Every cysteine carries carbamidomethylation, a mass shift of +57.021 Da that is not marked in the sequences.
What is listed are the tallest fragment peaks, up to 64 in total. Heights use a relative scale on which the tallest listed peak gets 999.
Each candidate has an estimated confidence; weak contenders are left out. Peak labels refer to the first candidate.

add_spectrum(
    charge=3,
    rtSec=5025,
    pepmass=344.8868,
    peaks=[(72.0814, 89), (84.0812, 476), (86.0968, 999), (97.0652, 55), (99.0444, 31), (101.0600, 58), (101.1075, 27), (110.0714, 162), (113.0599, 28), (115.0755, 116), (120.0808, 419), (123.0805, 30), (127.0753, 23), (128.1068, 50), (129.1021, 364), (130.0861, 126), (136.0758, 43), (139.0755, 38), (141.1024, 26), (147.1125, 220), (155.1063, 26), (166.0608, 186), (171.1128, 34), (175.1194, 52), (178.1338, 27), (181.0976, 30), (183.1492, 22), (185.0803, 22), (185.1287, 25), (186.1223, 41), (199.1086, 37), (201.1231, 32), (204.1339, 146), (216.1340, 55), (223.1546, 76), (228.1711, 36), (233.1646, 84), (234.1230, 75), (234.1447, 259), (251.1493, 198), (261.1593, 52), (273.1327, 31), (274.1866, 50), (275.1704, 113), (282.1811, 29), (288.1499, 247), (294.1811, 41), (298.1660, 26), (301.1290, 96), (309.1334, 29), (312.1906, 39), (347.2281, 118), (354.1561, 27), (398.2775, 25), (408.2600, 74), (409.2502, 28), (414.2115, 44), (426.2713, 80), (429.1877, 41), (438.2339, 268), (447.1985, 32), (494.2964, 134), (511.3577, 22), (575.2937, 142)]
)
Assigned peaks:
147.1125 y1
234.1447 y2
347.2281 y3
494.2964 y4
228.1711 b2
426.2713 b4
129.1021 y1-H2O
130.0861 y1-NH3
216.1340 y2-H2O
408.2600 b4-H2O
101.1075 a1
398.2775 a4
171.1128 internal PT-CO
181.0976 internal PT-H2O
199.1086 internal PT
201.1231 internal LS
233.1646 internal IF-CO
261.1593 internal IF
294.1811 internal PTI-H2O
312.1906 internal PTI
72.0814 Imm-V
84.0812 Imm-K-NH3
86.0968 Imm-L/I
120.0808 Imm-F
Proposed sequence: KVPTIFLSK
Probability correct: 0.99
PTMs: none | Elemental formula: C50H85N11O12 | Mass error: +0.6 ppm | Explained intensity: 58% | Backbone bonds with an ion: 6 of 8 | From protein: Phosphofurin acidic cluster sorting protein 1 (Pacs1, Q8K212) | Order taken from the database: K1-V2, P3-T4

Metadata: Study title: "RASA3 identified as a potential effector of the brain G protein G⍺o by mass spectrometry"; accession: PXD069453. Source organism: Mus musculus. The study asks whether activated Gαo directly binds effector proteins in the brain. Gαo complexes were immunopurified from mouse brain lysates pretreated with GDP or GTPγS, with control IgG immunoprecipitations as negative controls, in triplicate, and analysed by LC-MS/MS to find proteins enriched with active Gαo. Sample details: material: whole brain lysate immunoprecipitate; treatment: anti-Gαo IP, GDP; dose: 100 µM nucleotide; extract: gel plug in-gel tryptic digest. Enzyme used for proteolysis: trypsin. What were the spectra measured on? Q Exactive Plus.